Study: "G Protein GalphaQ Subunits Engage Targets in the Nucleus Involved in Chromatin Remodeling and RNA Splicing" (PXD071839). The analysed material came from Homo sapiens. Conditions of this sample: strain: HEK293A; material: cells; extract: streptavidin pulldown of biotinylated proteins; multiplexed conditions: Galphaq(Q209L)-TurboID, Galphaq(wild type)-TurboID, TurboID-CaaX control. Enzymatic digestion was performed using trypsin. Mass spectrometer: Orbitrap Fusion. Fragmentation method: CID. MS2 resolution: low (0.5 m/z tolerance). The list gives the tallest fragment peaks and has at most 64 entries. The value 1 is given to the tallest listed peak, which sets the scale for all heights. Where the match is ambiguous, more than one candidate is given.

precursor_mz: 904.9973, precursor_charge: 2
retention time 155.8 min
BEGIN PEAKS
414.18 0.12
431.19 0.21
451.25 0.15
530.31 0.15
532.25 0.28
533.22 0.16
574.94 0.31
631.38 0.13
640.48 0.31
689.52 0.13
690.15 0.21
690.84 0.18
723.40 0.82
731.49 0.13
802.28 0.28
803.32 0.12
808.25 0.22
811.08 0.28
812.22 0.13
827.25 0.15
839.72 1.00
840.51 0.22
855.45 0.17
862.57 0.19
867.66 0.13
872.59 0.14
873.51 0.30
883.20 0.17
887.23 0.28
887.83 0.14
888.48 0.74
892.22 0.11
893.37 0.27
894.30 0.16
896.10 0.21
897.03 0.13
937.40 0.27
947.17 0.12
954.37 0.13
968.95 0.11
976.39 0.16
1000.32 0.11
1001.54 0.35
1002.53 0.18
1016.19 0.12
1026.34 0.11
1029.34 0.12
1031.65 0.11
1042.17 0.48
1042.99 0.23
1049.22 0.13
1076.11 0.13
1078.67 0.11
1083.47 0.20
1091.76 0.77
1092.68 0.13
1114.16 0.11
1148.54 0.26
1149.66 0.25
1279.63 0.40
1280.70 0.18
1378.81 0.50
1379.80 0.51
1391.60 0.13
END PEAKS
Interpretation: (+304.21)-IVGDLAQFMVQNGL (secure, 99%)
PTMs: a TMTpro tag on the N-terminus
Elemental formula: C75[13C]7H134N18[15N]2O23S
Calculated monoisotopic mass: 1807.9827 Da
Intensity explained: 29%
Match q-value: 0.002
Protein match: Pyruvate carboxylase, mitochondrial (PC, P11498)
Location: 913-926
Organism: Homo sapiens
Measured neutral mass: 1807.980 Da
Cleavage: one end was not made by the enzyme
Residues whose order the peaks leave open: V2-D4, Q11-L14
Ion assignments: b10 iso1 1379.80, b10 1378.81, b9 1279.63, b7 1001.54, b6 873.51, b5 802.28, b8 1148.54, y7 808.25, p-H2O^2+ 896.10, y4 431.19, b9 iso1 1280.70, b7 iso1 1002.53, b6-H2O 855.45, y5 530.31, b4 689.52, y13 1391.60, b5 iso1 803.32, y4-NH3 414.18